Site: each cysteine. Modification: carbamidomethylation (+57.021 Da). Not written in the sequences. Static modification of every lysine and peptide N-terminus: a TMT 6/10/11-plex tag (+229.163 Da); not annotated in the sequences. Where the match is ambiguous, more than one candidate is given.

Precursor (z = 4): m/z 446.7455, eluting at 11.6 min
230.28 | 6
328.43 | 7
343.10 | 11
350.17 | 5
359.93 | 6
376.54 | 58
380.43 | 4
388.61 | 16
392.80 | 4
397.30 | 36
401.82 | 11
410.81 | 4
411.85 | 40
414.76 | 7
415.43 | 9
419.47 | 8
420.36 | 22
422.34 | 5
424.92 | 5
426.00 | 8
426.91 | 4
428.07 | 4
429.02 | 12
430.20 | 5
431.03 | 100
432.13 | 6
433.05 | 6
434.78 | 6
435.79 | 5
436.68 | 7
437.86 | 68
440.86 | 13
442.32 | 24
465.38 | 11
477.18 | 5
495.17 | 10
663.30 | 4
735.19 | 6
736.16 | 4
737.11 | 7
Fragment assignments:
376.54 → y1 +K
477.18 → y2 +T
465.38 → b6++
388.61 → b8+++ +FS
419.47 → y6-H2O++
415.43 → a2
Best hit: RGPDHHFSGSTK
Probability: 95%
Modified residues: only the fixed ones
Calculated mass: 1782.9531 Da
Error: -0.1 ppm
Explained intensity: 19%
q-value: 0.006
Source protein: Metabotropic glycine receptor (Gpr158, Q8C419)
Residues whose order the peaks leave open: R1-H6, F7-S8, G9-S10

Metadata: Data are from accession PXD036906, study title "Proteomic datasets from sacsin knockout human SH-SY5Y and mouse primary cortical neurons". The sample was obtained from Mus musculus. Digestion of the proteins employed trypsin. The method of fragmentation was CID. Expect fragment mass errors of up to 0.5 m/z.